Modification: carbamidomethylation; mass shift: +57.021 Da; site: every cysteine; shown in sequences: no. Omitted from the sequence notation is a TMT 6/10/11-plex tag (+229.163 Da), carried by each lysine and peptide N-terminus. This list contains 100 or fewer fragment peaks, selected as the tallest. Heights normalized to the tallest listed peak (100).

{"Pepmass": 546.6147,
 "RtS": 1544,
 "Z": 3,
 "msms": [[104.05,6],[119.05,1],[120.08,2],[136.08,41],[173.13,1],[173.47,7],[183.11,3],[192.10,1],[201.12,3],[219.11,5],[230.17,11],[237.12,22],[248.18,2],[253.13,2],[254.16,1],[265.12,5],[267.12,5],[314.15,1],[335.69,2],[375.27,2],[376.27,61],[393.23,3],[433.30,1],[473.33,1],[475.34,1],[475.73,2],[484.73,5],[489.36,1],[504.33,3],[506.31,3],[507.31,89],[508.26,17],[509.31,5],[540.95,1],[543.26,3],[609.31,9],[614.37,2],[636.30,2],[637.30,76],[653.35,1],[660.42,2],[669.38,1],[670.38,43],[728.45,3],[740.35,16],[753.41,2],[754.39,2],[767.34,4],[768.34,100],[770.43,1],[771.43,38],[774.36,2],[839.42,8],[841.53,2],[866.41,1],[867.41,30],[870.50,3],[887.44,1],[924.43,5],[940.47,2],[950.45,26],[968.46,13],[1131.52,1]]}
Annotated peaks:
376.27	y1 +K
507.31	y2 +M
254.16	y2++
670.38	y3 +Y
335.69	y3++
771.43	y4 +T
870.50	y5 +V
393.23	b1 +Y
508.26	b2 +D
637.30	b3 +E
768.34	b4 +M
867.41	b5 +V
968.46	b6 +T
1131.52	b7 +Y
653.35	y3-NH3
753.41	y4-H2O
754.39	y4-NH3
950.45	b6-H2O
609.31	a3
740.35	a4
839.42	a5
940.47	a6
173.13	internal VT-CO
183.11	internal VT-H2O
201.12	internal VT
237.12	internal TY-CO
265.12	internal TY
104.05	immonium M
136.08	immonium Y
230.17	intact tag
Plausible peptides:
* YDEMVTYMK - high
PTMs: only the fixed ones
Monoisotopic mass: 1636.8246 Da
Precursor error: -1.4 ppm
Matched intensity: 89%
Cleavages seen: 8 of 8
Source protein: 14-3-3 domain-containing protein (CTHT_0054160, G0SBN0)
Order not fixed by the main ion series: none

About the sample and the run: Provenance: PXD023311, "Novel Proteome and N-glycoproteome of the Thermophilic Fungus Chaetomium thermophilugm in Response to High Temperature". This one is from Thermochaetoides thermophila. Conditions of this sample: strain: CGMCC 3.17990; material: mycelium; medium: CCM medium; time: 3 days growth; temperature: 30, 50 and 55 °C mixed in one TMT set; fraction: 1. enzyme=trypsin. Note that the data were acquired on Q Exactive Plus with HCD fragmentation.